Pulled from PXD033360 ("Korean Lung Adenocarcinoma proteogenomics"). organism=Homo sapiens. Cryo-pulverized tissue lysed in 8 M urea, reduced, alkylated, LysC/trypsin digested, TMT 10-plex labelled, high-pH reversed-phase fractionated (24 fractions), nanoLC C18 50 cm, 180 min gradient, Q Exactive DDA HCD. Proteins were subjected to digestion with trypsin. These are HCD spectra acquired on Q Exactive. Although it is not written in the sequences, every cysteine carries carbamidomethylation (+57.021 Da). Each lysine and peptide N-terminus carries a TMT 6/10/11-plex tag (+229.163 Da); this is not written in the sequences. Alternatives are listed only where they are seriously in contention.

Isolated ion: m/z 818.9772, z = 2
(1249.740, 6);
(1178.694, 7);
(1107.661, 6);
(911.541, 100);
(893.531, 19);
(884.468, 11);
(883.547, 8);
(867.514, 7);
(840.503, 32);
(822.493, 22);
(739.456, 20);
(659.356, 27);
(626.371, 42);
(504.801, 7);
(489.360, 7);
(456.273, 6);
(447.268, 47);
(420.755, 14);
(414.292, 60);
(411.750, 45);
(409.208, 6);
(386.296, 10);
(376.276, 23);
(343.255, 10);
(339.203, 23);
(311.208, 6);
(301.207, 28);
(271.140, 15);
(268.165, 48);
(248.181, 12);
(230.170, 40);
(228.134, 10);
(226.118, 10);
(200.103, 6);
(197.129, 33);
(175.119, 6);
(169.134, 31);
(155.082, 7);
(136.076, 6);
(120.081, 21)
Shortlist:
- AIPDLTAPVAAVQAA	firm, 99%
Modifications: only the fixed ones | Matched intensity: 67% | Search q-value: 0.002 | Protein match: Vinculin (VCL, P18206) | Position in protein: 36-50 | Organism: Homo sapiens | Precursor neutral mass: 1635.940 Da | Order not fixed by the main ion series: P3-D4, P8-V9, V12-A15
Labelled peaks: 301.207 [b(1)] | 414.292 [b(2)] | 626.371 [b(4)] | 739.456 [b(5)] | 840.503 [b(6)] | 911.541 [b(7)] | 1107.661 [b(9)] | 1178.694 [b(10)] | 1249.740 [b(11)] | 271.140 [y(3)-H2O] | 822.493 [b(6)-H2O] | 893.531 [b(7)-H2O] | 386.296 [a(2)] | 883.547 [a(7)] | 169.134 [internal PV-CO] | 197.129 [internal PV] | 200.103 [internal QA] | 228.134 [internal VQ] | 268.165 [internal APV] | 339.203 [internal APVA] | 230.170 [intact tag]